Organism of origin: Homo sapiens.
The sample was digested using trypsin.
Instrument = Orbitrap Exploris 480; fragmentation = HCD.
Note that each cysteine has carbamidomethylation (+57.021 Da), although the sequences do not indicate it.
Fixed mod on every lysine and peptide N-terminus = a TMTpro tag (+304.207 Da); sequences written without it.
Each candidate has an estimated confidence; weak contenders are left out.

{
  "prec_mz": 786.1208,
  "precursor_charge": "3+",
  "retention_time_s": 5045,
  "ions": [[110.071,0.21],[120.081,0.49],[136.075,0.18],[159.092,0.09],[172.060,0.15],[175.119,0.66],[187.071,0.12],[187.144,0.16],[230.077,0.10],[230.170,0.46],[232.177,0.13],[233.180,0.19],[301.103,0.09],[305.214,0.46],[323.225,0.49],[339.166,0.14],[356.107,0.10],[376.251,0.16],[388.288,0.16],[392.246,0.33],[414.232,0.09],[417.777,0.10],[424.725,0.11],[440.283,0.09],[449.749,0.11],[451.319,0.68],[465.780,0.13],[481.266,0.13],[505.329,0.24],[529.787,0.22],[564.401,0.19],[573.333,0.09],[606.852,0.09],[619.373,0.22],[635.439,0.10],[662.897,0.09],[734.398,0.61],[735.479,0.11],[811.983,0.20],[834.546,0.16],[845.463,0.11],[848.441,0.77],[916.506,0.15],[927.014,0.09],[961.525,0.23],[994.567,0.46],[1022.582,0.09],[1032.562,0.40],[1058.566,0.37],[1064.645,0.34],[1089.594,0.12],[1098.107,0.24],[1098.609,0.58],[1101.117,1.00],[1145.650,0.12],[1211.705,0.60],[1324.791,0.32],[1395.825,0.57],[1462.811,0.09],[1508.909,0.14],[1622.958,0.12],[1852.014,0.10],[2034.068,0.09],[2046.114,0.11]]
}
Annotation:
175.119	y(1)
735.479	y(3)
834.546	y(4)
417.777	y(4)^2
1064.645	y(6)
1211.705	y(7)
1324.791	y(8)
662.897	y(8)^2
1395.825	y(9)
1508.909	y(10)
1622.958	y(11)
811.983	y(11)^2
1852.014	y(13)
392.246	b(1)
505.329	b(2)
619.373	b(3)
734.398	b(4)
848.441	b(5)
961.525	b(6)
1032.562	b(7)
1145.650	b(8)
230.077	internal ND
120.081	F immonium
305.214	tag ion
ID: SINDNIAIFTEVQKR (confidence 0.99)
PTMs: only the fixed ones
Molecular formula: C92[13C]14H176N24[15N]4O31
Calculated mass: 2355.3407 Da
Error: -0.1 ppm
Taxon: Homo sapiens
Precursor neutral mass: 2355.341 Da